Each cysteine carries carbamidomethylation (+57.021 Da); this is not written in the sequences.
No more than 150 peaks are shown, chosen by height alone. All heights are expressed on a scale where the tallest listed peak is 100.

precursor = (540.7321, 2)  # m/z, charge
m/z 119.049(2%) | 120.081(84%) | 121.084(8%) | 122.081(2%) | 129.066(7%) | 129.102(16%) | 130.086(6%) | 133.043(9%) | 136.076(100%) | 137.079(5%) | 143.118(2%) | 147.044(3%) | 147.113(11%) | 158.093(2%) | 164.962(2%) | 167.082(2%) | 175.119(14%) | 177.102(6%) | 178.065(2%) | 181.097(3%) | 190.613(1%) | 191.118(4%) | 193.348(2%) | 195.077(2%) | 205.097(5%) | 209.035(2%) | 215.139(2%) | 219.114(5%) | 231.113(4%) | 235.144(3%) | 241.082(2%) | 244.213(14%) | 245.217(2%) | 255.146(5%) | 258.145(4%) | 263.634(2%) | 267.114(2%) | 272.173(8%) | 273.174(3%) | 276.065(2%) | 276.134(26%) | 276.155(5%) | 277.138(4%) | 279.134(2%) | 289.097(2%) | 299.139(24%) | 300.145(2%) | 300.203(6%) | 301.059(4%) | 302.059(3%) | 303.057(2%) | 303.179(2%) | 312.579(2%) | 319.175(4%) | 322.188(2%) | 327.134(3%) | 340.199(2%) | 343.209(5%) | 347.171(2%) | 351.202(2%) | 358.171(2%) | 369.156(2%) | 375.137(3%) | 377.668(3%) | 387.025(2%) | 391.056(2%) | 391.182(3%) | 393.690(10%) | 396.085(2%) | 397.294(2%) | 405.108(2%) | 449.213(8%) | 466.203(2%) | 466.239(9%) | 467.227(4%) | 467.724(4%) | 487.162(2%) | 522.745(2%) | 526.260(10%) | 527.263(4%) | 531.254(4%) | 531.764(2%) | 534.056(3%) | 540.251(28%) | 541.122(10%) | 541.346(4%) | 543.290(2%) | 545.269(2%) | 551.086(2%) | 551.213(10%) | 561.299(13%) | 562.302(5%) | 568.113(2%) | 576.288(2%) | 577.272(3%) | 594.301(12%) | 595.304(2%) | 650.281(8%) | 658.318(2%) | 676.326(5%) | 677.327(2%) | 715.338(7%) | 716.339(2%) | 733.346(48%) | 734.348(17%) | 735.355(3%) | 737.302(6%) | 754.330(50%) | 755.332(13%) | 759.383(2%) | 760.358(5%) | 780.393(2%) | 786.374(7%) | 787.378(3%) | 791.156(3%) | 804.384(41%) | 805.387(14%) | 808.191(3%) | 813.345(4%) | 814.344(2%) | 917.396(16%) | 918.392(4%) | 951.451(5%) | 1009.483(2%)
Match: YYCQYQR, secure
Mods: only the fixed ones | Formula: C48H65N13O14S | Precursor error: +0.2 ppm | Protein: TPR repeat protein (EHI_008710, C4M0N5) | Position in protein: 680-686 | Species: Entamoeba histolytica | Observed mass: 1079.450 Da
Explained peaks:
C(cam) immonium	133.043
Y immonium	136.076
Y immonium isotope	137.079
y1-NH3+	158.093
y1+	175.119
a2+	299.139
a2+ isotope	300.145
y2+	303.179
b2+	327.134
y5-NH3++	369.156
y5++	377.668
y3-NH3+	449.213
y3+	466.239
b3+	487.162
y4-H2O+	576.288
y4-NH3+	577.272
y4+	594.301
y4+ isotope	595.304
y5-NH3+	737.302
y5+	754.330
y5+ isotope	755.332
y6+	917.396
y6+ isotope	918.392

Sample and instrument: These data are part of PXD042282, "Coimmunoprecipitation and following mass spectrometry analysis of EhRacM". The sample material stems from Entamoeba histolytica HM-1:IMSS. The sample: strain: HM-1:IMSS; material: trophozoites; genotype: empty vector (pEhEx-HA mock); treatment: DSP crosslinking; medium: BIS medium; extract: anti-HA co-immunoprecipitation eluate. The peptides result from digestion with trypsin. The instrument in this experiment was Orbitrap Fusion Lumos.